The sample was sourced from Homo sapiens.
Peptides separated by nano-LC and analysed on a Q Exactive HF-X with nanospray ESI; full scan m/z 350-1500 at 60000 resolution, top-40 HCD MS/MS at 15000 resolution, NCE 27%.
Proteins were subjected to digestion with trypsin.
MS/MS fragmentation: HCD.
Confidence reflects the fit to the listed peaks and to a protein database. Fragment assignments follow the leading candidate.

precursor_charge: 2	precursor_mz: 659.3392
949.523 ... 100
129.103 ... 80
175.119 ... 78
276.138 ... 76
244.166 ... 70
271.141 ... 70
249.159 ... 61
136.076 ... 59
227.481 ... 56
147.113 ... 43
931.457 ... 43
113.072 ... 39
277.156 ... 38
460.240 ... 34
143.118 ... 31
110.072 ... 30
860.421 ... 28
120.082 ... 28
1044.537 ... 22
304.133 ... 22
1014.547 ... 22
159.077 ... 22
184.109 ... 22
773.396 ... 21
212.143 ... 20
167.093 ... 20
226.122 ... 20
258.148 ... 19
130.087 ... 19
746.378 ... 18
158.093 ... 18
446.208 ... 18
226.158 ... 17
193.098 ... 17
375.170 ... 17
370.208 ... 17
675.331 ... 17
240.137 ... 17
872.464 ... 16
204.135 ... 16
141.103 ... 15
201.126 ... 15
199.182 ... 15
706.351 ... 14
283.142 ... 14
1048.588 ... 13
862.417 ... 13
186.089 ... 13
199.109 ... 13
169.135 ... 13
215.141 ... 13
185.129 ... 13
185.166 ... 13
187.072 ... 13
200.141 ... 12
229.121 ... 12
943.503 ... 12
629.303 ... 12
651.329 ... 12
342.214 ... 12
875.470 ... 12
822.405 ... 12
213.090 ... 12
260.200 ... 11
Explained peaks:
m/z 147.113: y1 +K
m/z 244.166: y2 +P
m/z 773.396: y7
m/z 872.464: y8 +V
m/z 943.503: y9 +A
m/z 1014.547: y10 +A
m/z 304.133: b2 +[+57.0215]-M[+15.9949]V
m/z 375.170: b3 +A
m/z 446.208: b4 +A
m/z 129.103: y1-H2O
m/z 130.087: y1-NH3
m/z 276.138: a2
Peptide candidates:
1. [+57.0215]-M[+15.9949]VAAVAC[+57.0215]AQVPK (0.70)
2. something unlisted (0.30)
Precursor neutral mass: 1316.664 Da